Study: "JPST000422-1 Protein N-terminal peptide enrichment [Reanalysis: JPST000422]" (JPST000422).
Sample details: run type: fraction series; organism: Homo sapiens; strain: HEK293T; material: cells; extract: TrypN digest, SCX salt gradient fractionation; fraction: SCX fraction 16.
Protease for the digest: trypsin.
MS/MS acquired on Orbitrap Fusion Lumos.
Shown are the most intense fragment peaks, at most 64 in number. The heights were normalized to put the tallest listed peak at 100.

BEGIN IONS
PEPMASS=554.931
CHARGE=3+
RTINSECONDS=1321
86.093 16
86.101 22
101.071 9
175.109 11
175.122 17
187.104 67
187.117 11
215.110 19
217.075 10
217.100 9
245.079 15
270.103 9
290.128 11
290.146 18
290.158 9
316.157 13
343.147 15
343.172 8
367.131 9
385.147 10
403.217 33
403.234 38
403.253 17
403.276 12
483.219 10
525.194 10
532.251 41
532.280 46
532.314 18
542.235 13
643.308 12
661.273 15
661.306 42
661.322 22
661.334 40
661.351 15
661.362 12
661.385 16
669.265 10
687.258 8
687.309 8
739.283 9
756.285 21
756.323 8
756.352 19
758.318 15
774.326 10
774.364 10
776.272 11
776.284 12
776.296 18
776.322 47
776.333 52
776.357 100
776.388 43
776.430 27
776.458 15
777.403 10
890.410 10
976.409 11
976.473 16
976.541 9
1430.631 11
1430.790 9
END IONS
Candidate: DVQGTDASLDEELDR
Confidence in the match: very high
Other candidates: nothing close
PTMs: none
Formula: C66H107N19O31
Theoretical neutral mass: 1661.7380 Da
Explained intensity: 34%
Bond coverage: 11 of 14
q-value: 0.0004
Neutral mass: 1661.771 Da
Order not shown by the fragments: G4-A7
Marked peaks:
m/z 101.071: immonium Q
m/z 175.122: y1
m/z 187.104: a2
m/z 215.110: b2
m/z 290.146: y2
m/z 316.157: internal-SLD
m/z 343.172: b3
m/z 403.234: y3
m/z 483.219: b5-H2O
m/z 532.280: y4
m/z 643.308: y5-H2O
m/z 661.322: y5
m/z 669.265: b7-H2O
m/z 687.309: b7
m/z 756.323: b8-H2O
m/z 758.318: y6-H2O
m/z 774.326: b8
m/z 774.364: y14^2
m/z 776.333: y6
m/z 976.473: y8
m/z 1430.631: y13-H2O